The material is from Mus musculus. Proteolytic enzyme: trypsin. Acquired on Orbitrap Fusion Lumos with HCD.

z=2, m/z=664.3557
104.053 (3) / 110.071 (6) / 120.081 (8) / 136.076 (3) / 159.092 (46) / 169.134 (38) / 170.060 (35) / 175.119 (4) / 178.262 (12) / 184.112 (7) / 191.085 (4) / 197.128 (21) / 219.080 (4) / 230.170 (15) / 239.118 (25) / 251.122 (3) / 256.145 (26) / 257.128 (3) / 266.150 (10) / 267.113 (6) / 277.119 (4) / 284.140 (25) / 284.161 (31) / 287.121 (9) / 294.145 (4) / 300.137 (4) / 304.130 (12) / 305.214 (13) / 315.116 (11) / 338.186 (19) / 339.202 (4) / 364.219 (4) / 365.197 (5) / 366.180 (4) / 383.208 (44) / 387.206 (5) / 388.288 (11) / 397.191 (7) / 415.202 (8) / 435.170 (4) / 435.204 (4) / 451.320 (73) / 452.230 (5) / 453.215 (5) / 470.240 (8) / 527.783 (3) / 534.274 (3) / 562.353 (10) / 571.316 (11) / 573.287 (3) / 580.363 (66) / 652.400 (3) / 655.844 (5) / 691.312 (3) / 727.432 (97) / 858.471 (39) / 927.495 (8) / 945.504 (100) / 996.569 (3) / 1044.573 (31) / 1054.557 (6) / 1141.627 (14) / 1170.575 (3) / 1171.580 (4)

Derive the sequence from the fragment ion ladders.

Converting the precursor at m/z 664.3557 (2+) to neutral mass gives 1326.697 Da.

y ladder as read from the C-terminus, with water plus a proton (19.018) as the base:
y1 451.320: +432.302 = K(+304.21)
y2 580.363: +129.043 = E
y3 727.432: +147.069 = F
y4 858.471: +131.039 = M
y5 945.504: +87.033 = S
y6 1044.573: +99.069 = V
y7 1141.627: +97.054 = P
MH+ - last y ion: 186.08 = W

The b-ion series, read from the N-terminus, with a start of 1.007 (one proton):
b2 284.140: +283.133 = a gap that could be P + W
b3 383.208: +99.068 = V
b4 470.240: +87.032 = S

We match the spectrum to WPVSMFEK(tmtpro), calculated mass 1326.697 Da.

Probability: 0.99
Peak annotations: 451.320 -> y1, 580.363 -> y2, 727.432 -> y3, 858.471 -> y4, 945.504 -> y5, 1044.573 -> y6, 1141.627 -> y7, 571.316 -> y7²⁺, 284.140 -> b2, 383.208 -> b3, 470.240 -> b4, 562.353 -> y2-H2O, 927.495 -> y5-H2O, 365.197 -> b3-H2O, 452.230 -> b4-H2O, 256.145 -> a2, 655.844 -> precursor-NH3²⁺, 169.134 -> internal-PV-CO, 191.085 -> internal-SM-CO, 197.128 -> internal-PV, 219.080 -> internal-SM, 266.150 -> internal-PVS-H2O, 277.119 -> internal-FE, 284.161 -> internal-PVS, 415.202 -> internal-PVSM, 691.312 -> internal-PVSMFE, 104.053 -> imm M, 120.081 -> imm F, 159.092 -> imm W, 305.214 -> cleaved tag